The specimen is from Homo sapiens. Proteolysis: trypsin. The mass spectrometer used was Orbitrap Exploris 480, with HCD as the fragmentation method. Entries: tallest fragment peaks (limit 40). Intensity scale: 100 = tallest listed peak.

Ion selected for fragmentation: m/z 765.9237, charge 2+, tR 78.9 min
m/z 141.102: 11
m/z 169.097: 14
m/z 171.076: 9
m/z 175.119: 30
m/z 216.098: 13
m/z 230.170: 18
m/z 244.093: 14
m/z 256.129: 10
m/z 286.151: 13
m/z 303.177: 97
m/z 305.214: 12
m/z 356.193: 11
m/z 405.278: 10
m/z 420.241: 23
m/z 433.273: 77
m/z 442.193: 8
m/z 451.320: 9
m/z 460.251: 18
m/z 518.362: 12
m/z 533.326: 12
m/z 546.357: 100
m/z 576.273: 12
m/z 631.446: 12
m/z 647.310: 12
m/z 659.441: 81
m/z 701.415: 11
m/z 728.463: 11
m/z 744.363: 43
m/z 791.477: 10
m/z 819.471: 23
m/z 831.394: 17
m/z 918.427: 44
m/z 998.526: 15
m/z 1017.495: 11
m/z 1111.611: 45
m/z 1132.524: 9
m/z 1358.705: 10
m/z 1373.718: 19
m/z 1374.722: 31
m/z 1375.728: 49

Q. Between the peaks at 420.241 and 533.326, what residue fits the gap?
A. Gap of 113.085 observed, consistent with residue mass 113.084 for leucine or isoleucine (L/I).

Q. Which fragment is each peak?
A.
ion	m/z
y10	1111.611
y1	175.119
b1	420.241
y4	460.251
y9	998.526
b2	533.326
cleaved tag	305.214
y3-NH3	356.193
b4	701.415

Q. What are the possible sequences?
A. (tmtpro)-DLPAIQESPTR
Conf.: high, 99%
Probable co-eluting peptide: (tmtpro)-QLLC(cam)TNEDVSSPASADQR (3+, m/z 765.71): y2 303.177, b2 546.357, y5 576.273, y6 647.310, b3 659.441, y7 744.363, b4 819.471, y8 831.394, y9 918.427, y10 1017.495, y11 1132.524